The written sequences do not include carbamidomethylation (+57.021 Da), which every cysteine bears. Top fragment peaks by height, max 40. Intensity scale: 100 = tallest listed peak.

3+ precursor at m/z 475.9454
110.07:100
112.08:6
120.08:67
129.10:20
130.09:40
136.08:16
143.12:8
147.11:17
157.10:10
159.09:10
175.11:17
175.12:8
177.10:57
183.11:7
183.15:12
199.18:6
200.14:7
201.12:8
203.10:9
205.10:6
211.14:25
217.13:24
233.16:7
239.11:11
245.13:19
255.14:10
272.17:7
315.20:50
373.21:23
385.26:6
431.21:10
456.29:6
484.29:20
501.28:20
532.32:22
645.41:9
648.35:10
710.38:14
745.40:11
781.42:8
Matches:
  RDIVPEALFLPR | 99%
Modifications: none
Formula: C66H108N18O17
Precursor mass error: +0.3 ppm
Bonds covered: 7 of 11
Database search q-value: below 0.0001
Order not shown by the fragments: R1-V4, P5-E6
Peak assignments:
110.07:100 (n/a)
112.08:6 (n/a)
120.08:67 (F immonium)
129.10:20 (n/a)
130.09:40 (n/a)
136.08:16 (n/a)
143.12:8 (n/a)
147.11:17 (n/a)
157.10:10 (n/a)
159.09:10 (n/a)
175.11:17 (n/a)
175.12:8 (y1)
177.10:57 (n/a)
183.11:7 (n/a)
183.15:12 (n/a)
199.18:6 (n/a)
200.14:7 (n/a)
201.12:8 (n/a)
203.10:9 (n/a)
205.10:6 (n/a)
211.14:25 (n/a)
217.13:24 (n/a)
233.16:7 (n/a)
239.11:11 (n/a)
245.13:19 (n/a)
255.14:10 (y2-17)
272.17:7 (y2)
315.20:50 (n/a)
373.21:23 (n/a)
385.26:6 (y3)
431.21:10 (n/a)
456.29:6 (a4)
484.29:20 (b4)
501.28:20 (n/a)
532.32:22 (y4)
645.41:9 (y5)
648.35:10 (n/a)
710.38:14 (b6)
745.40:11 (n/a)
781.42:8 (b7)

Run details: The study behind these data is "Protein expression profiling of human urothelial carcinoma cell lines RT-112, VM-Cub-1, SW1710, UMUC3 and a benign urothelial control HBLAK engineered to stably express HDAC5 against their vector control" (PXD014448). Sample origin: Homo sapiens. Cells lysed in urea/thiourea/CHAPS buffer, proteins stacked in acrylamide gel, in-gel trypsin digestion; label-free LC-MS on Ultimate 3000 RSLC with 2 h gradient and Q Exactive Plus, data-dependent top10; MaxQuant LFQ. Experimental condition: strain: SW1710; material: cultured cells; genotype: HDAC5 overexpression (lentiviral); health: urothelial carcinoma; medium: DMEM GlutaMAX with 10% fetal calf serum. Digested with trypsin. Fragmentation | HCD.